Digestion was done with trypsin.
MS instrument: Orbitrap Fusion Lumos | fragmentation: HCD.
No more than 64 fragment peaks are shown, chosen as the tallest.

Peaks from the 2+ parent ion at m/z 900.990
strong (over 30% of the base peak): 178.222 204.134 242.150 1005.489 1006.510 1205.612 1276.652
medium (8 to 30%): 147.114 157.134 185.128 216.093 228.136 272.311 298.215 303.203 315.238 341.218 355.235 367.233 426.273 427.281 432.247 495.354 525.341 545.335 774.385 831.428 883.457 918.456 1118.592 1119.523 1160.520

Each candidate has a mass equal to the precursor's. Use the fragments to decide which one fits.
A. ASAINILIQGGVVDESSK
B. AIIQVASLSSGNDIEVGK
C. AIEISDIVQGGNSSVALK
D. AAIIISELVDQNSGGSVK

B, namely AIIQVASLSSGNDIEVGK.

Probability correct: 0.99
Peak labels:
y(1): 147.114
a(2): 157.134
b(2): 185.128
y(2): 204.134
internal QV: 228.136
internal IQ: 242.150
b(3): 298.215
y(3): 303.203
internal IQV: 341.218
internal IIQ: 355.235
b(4): 426.273
y(4): 432.247
b(5): 525.341
y(5): 545.335
y(7): 774.385
y(8): 831.428
y(9): 918.456
y(10): 1005.489
y(12): 1205.612
y(13): 1276.652